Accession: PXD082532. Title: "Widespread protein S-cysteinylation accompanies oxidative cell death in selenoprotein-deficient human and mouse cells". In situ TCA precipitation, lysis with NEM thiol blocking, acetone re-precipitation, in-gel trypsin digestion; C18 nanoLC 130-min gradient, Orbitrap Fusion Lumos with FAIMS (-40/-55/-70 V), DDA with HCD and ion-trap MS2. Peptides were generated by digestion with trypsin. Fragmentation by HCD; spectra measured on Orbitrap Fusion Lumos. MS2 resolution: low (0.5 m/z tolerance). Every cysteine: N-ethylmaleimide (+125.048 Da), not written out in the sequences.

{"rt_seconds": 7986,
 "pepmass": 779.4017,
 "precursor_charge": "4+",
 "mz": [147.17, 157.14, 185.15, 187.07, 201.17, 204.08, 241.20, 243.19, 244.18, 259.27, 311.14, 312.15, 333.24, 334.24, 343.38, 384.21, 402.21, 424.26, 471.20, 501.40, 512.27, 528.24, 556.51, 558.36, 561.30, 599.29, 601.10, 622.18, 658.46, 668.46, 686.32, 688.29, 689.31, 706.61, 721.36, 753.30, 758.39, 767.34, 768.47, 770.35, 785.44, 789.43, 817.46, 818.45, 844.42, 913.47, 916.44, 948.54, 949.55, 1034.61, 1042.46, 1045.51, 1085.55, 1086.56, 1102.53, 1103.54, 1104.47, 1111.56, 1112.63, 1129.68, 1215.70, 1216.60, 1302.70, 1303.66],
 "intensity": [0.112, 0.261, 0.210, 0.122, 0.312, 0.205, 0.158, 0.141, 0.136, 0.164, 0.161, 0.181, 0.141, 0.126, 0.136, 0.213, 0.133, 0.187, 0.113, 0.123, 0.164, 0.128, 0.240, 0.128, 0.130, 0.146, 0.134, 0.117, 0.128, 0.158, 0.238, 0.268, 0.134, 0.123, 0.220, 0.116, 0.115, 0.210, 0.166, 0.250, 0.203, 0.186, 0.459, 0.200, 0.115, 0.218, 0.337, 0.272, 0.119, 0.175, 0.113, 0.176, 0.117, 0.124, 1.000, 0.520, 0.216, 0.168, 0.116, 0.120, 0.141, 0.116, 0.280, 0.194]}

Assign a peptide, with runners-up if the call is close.
AIAQSQSVQESLESLLQSIGEVEQNLEGK
Conf.: confident

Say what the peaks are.
147.17: y(1)
157.14: a(2)
185.15: b(2)
187.07: y(2)-NH3
204.08: y(2)
333.24: y(3)
384.21: b(4)
471.20: b(5)
599.29: b(6)
686.32: b(7)
688.29: y(6)
689.31: y(6) 13C
785.44: b(8)
817.46: y(7)
818.45: y(7) 13C
913.47: b(9)
916.44: y(8)
1042.46: b(10)
1045.51: y(9)
1085.55: y(10)-NH3
1102.53: y(10)
1103.54: y(10) 13C
1111.56: b(11)-H2O
1112.63: b(11)-H2O 13C
1129.68: b(11)
1215.70: y(11)
1216.60: y(11) 13C
1302.70: y(12)
1303.66: y(12) 13C